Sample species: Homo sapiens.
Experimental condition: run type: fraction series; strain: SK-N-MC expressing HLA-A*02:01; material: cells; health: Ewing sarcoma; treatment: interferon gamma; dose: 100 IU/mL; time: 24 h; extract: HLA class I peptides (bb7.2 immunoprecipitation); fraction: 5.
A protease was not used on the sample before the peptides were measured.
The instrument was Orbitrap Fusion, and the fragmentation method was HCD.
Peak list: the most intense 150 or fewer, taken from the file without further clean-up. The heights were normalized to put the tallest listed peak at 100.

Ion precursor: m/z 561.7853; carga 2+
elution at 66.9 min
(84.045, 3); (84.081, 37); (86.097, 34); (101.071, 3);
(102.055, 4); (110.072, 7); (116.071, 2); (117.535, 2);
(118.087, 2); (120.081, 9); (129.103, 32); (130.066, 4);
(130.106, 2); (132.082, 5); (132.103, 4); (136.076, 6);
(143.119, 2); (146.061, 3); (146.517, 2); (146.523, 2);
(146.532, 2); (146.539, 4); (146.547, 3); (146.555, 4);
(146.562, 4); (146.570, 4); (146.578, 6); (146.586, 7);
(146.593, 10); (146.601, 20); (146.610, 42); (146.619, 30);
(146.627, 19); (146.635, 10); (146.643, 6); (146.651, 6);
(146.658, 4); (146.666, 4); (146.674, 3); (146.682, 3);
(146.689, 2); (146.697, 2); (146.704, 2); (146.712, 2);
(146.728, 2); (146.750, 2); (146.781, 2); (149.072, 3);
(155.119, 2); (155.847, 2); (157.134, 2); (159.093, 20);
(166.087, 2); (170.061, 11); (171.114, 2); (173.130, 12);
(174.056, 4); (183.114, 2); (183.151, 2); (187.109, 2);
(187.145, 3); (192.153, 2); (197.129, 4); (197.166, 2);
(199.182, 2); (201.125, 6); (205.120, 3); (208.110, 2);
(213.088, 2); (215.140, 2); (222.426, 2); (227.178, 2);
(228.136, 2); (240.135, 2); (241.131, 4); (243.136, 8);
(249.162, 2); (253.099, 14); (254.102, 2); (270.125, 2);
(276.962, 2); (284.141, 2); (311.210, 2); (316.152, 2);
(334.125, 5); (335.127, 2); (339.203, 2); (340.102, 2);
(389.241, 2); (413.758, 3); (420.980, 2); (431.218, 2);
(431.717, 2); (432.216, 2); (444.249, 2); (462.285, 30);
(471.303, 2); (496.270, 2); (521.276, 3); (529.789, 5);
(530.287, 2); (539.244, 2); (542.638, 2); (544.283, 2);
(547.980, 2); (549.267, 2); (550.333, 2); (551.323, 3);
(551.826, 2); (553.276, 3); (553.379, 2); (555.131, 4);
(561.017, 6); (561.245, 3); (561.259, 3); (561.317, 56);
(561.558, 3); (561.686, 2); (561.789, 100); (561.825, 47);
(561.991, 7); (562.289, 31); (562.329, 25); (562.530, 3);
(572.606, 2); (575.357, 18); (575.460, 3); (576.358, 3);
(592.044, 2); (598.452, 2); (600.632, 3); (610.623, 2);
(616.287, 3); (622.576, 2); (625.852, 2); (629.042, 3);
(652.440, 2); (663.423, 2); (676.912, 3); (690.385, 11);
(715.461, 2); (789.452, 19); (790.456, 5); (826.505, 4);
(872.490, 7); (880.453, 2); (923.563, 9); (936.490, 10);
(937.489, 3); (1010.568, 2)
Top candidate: WM[Oxidation]VDTRISV
Estimated confidence: 0.99
Formula: C49H79N13O15S | Precursor error: +1.9 ppm | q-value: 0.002 | Source protein: Ankyrin repeat and BTB/POZ domain-containing protein 2 (ABTB2, Q8N961) | Taxon: Homo sapiens | Precursor neutral mass: 1121.556 Da
Peak assignments: y1 118.087, y2 205.120, y5 575.357, y6 690.385, y7 789.452, y8 936.490, b2 334.125, y2-H2O 187.109, y8-CH4SO 872.490, b2-CH4SO 270.125, parent-CH4SO++ 529.789, parent-NH3++ 553.276, parent++ 561.789, immonium L/I 86.097, immonium W 159.093, b2 isotope 335.127, parent-CH4SO++ isotope 530.287, parent++ isotope 562.289, y5 isotope 576.358, y7 isotope 790.456, y8 isotope 937.489